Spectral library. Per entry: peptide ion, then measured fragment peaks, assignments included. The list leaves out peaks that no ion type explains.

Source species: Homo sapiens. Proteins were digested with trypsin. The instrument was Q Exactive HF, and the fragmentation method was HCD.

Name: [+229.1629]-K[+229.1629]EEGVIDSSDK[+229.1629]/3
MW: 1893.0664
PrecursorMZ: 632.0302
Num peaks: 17
230.170 100 cleaved tag
358.739 8 b2++
376.276 66 y1
423.260 17 b3++
451.771 35 b4++
491.303 6 y2
501.305 18 b5++
557.847 5 b6++
578.336 7 y3
615.361 23 b7++
665.367 25 y4
780.394 18 y5
893.478 8 y6
902.535 10 b4
973.609 7 a5
1001.603 6 b5
1229.715 4 b7
ID confidence: 0.99